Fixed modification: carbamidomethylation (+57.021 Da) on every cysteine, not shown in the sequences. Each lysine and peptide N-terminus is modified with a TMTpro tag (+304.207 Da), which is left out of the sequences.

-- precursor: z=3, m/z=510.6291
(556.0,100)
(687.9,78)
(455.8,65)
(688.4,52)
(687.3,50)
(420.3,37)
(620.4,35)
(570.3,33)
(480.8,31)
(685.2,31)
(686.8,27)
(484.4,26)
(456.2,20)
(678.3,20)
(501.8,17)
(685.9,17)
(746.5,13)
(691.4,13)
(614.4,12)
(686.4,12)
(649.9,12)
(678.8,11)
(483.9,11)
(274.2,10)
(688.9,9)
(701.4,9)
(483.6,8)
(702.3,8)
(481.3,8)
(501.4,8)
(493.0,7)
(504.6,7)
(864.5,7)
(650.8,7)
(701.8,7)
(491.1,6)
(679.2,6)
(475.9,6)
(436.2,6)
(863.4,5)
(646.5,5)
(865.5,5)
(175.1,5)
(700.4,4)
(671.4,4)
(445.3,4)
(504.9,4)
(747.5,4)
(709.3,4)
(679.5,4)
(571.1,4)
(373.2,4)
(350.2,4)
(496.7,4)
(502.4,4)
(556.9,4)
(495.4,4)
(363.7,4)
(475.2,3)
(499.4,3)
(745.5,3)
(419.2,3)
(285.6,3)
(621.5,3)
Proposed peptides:
- DAEALRPAVAGR: 0.99
Mods: only the fixed ones; Chemical formula: C59[13C]7H113N19[15N]2O20; Monoisotopic mass: 1528.8646 Da; Bonds covered: 8 of 11; Source protein: Flavin reductase (KY5_4774c, A0A291QDU5); Protein positions: 53-64; Observed mass: 1528.865 Da
Explained peaks: 175.1 y1 | 363.7 y7++ | 420.3 b1 or y8++ | 455.8 y9++ | 480.8 b6++ | 556.0 y11++ | 570.3 y6 | 614.4 b9++ | 620.4 b3 | 621.5 b3 13C | 649.9 b10++ | 678.3 b11++ | 691.4 b4

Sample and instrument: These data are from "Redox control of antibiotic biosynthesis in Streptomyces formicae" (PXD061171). Organism of origin: Streptomyces formicae. Sample conditions: material: whole-cell biomass; medium: SFM agar; time: 5 days growth. For digestion, trypsin was used. Tandem mass spectra were obtained on Orbitrap Eclipse by means of CID fragmentation. The fragment scans are low resolution (about ±0.5 m/z).